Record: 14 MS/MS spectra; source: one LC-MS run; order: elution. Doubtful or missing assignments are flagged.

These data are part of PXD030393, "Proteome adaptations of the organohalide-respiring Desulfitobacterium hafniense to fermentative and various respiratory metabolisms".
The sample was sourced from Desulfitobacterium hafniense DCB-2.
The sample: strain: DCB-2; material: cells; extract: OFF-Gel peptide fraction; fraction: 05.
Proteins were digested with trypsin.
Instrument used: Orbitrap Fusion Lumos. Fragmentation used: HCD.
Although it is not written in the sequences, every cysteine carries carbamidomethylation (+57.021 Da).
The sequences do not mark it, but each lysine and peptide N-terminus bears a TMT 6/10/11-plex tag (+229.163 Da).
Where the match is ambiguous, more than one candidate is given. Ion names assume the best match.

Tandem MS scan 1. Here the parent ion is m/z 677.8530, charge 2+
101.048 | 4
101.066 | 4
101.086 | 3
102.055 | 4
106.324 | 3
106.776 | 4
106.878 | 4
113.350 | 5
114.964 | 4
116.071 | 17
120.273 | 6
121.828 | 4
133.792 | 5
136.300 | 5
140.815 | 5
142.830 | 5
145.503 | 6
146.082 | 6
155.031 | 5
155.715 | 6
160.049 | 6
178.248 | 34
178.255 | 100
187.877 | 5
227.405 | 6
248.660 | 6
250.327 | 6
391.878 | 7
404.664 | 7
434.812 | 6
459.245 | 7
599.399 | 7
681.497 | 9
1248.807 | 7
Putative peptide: not identified

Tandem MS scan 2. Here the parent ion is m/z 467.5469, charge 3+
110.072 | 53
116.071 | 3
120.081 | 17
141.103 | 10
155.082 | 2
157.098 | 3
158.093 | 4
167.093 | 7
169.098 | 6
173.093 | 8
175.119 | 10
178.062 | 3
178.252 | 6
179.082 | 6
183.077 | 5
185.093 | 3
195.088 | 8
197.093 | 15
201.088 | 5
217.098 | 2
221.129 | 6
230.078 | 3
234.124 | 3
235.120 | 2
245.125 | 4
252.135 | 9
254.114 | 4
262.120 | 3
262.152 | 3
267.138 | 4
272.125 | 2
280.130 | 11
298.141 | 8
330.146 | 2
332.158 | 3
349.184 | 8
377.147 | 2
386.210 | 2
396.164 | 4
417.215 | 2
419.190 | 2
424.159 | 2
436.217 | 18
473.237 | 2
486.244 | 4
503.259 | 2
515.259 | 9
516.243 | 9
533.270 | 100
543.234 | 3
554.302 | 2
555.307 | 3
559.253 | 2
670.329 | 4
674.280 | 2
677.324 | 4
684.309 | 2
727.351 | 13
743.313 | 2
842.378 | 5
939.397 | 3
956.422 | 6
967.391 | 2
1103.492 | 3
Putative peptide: unknown

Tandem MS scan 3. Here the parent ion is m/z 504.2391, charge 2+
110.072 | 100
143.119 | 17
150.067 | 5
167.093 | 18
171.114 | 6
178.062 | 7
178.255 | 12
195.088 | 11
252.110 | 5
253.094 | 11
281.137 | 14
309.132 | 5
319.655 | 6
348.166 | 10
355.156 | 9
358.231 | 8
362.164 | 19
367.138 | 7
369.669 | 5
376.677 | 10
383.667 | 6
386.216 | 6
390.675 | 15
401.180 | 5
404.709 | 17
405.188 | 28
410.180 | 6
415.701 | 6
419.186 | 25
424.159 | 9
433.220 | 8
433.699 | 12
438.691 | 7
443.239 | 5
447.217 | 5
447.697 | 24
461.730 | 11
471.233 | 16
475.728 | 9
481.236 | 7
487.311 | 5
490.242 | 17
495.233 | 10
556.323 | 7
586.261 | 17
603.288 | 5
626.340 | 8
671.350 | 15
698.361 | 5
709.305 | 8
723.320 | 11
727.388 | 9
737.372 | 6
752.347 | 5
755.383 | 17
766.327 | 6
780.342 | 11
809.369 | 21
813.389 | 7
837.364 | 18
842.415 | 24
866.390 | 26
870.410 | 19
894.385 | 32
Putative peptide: no reliable match

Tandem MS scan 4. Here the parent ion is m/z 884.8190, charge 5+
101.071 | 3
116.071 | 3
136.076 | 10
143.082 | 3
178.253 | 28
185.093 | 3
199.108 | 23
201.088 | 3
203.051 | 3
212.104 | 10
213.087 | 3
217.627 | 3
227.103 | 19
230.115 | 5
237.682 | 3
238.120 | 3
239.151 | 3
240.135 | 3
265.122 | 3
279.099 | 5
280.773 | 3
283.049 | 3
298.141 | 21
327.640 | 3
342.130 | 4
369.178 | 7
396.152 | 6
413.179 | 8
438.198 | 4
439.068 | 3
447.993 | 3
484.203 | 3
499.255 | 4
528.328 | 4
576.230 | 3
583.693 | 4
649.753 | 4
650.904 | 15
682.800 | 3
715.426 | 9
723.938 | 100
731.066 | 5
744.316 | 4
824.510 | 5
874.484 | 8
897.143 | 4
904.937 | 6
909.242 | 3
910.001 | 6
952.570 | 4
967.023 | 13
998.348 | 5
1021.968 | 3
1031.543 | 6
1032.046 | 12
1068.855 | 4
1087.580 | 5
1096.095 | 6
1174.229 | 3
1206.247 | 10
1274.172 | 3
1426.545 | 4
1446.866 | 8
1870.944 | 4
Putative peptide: no confident match

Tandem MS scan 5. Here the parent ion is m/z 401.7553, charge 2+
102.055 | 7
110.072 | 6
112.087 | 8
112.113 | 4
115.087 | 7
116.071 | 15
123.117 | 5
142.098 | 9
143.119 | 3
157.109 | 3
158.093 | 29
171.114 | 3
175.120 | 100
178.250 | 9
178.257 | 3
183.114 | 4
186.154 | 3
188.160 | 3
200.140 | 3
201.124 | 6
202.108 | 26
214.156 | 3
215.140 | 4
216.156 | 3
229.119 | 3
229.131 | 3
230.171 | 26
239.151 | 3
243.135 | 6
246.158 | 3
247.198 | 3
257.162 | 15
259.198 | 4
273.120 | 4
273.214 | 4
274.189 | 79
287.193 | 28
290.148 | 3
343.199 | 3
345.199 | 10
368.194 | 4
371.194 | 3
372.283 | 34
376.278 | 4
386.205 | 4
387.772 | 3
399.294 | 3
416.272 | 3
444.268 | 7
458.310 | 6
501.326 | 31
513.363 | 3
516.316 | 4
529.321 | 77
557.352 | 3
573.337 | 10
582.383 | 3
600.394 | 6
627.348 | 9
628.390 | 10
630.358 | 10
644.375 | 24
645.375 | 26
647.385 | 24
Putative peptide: unassigned

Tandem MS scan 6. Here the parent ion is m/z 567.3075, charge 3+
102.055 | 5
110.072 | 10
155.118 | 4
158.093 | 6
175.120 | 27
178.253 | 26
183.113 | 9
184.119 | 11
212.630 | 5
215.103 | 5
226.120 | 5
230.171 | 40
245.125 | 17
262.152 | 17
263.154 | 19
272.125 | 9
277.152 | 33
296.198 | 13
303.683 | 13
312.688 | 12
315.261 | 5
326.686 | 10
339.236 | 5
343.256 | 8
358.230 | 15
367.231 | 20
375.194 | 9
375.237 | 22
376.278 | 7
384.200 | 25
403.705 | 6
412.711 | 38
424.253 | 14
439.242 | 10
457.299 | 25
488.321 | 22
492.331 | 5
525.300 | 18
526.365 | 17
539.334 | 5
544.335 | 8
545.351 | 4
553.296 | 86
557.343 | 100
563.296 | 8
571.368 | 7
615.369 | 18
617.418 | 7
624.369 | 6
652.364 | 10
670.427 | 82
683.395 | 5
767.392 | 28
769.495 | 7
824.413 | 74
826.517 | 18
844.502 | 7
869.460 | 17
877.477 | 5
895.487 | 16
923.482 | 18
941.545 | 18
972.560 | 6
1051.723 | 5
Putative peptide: no confident match

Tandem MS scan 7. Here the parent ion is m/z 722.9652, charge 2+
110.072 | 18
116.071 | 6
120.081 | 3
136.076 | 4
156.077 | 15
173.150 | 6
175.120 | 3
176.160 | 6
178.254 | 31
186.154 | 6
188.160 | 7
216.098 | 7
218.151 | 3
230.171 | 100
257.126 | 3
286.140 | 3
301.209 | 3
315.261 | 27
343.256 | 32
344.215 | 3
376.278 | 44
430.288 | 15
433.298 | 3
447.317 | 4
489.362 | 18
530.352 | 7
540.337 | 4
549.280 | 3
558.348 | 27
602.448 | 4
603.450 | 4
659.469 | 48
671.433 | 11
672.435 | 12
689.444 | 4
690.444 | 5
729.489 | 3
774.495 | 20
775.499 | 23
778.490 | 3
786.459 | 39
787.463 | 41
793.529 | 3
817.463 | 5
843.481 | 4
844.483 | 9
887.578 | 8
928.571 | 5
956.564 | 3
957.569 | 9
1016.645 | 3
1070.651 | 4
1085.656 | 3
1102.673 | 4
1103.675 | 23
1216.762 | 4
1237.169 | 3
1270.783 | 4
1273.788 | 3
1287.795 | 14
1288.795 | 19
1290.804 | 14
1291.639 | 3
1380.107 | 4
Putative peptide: not identified

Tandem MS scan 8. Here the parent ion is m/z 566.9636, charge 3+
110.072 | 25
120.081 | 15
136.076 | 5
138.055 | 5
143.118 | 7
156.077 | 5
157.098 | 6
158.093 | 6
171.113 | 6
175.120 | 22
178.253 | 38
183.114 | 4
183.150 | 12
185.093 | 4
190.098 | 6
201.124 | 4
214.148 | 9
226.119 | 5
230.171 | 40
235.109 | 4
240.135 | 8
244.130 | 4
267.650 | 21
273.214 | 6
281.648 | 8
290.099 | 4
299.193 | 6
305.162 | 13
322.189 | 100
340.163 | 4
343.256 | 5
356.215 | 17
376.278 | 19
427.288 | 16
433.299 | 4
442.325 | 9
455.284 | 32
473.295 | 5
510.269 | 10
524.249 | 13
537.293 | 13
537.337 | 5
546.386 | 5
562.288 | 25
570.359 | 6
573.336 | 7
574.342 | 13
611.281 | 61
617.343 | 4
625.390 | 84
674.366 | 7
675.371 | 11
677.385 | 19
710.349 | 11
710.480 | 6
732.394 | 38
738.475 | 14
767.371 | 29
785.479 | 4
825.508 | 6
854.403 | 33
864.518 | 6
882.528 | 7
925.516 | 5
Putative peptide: none found

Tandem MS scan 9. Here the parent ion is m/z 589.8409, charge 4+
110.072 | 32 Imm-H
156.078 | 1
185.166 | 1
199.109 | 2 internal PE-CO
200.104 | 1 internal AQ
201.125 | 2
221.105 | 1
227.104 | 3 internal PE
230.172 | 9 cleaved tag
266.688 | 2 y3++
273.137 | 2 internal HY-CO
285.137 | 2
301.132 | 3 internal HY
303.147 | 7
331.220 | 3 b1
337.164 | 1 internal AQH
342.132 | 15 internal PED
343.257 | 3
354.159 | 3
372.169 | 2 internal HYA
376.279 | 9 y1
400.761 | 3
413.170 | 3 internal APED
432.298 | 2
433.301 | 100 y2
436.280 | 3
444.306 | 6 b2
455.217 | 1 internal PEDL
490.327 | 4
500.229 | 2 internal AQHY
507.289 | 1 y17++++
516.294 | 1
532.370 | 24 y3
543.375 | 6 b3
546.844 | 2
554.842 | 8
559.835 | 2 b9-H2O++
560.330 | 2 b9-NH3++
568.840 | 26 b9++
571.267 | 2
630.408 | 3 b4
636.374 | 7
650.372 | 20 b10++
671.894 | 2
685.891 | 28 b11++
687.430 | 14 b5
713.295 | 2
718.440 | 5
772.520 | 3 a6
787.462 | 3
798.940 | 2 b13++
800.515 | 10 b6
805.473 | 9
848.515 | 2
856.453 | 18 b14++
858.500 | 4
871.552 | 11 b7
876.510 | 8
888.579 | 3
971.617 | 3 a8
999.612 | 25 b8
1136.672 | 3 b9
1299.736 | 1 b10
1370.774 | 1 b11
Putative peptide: TIVSGIAQHYAPEDLVGK
Match confidence: high

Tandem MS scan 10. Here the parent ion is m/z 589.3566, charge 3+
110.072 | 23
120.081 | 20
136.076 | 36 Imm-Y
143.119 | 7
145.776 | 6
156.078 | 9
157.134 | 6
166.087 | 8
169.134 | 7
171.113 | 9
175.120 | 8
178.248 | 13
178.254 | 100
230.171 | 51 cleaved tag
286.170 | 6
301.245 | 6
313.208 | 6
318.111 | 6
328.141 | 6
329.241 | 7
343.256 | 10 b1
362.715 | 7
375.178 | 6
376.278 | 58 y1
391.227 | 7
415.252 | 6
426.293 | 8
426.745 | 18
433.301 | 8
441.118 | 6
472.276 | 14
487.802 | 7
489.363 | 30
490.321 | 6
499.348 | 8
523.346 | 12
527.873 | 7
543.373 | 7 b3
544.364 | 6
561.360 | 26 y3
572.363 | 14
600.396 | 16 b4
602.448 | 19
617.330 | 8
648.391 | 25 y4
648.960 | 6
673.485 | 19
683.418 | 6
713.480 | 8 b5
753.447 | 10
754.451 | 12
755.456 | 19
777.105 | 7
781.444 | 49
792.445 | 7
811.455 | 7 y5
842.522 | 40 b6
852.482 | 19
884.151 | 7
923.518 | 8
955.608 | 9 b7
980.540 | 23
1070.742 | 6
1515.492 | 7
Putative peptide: IVTGLELYSGQK
Match confidence: high

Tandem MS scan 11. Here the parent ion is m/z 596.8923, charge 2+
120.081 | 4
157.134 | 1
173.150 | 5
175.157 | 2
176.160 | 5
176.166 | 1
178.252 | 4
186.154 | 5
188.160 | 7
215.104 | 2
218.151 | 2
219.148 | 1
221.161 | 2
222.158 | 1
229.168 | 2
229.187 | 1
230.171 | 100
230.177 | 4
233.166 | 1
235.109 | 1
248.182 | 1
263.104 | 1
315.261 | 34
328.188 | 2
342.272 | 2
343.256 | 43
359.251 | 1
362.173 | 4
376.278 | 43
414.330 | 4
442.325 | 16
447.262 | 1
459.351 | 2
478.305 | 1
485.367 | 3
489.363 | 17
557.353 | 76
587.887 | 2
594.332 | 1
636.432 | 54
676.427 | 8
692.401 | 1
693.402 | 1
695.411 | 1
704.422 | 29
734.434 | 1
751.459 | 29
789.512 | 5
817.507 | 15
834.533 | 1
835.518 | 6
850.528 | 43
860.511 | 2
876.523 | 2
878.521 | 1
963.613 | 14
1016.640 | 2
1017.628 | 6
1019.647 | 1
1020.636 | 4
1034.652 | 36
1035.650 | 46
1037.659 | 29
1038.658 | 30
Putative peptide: no reliable match

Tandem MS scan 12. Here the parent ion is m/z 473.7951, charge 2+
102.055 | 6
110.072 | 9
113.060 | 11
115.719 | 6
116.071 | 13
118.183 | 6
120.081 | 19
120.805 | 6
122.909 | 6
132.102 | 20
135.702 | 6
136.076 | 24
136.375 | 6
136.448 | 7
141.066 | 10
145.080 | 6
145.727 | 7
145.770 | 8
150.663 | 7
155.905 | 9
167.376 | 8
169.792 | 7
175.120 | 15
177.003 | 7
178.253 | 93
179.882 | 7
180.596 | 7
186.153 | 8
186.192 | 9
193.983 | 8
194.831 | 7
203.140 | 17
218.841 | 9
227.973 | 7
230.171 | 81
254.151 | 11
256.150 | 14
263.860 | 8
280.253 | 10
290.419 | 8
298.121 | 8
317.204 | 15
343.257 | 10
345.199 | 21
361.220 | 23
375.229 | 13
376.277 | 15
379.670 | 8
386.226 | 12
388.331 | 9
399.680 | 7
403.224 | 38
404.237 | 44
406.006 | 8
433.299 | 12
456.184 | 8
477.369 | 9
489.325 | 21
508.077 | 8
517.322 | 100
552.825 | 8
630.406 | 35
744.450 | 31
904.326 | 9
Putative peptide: not identified

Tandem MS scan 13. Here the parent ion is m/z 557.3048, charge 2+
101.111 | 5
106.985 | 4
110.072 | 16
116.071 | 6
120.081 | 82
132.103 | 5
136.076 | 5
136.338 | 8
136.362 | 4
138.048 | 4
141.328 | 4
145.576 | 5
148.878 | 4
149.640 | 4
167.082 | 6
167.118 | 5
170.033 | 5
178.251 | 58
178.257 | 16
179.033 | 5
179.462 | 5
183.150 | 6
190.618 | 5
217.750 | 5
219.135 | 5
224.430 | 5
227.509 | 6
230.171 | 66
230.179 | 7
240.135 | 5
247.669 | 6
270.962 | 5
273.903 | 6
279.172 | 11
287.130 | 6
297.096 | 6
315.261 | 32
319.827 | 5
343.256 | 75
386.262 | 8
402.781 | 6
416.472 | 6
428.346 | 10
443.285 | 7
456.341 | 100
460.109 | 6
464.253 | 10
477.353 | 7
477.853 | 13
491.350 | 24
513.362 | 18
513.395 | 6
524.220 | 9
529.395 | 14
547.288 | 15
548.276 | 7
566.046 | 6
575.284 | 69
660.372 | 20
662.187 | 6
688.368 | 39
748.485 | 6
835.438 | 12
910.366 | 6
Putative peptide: no peptide assigned

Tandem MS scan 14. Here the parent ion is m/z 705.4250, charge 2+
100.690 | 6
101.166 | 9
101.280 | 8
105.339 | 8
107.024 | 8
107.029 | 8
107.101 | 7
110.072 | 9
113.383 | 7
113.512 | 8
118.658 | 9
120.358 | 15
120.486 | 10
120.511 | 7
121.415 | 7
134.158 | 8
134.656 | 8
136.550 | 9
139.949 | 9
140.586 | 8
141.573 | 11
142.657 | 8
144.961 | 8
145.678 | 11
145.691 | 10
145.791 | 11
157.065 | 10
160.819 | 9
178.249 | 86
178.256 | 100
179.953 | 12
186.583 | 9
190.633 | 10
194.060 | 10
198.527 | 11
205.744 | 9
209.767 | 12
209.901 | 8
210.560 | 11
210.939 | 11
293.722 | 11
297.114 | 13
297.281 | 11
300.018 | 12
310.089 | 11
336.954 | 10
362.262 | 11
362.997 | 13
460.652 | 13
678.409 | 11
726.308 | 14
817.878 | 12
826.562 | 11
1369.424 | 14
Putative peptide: unassigned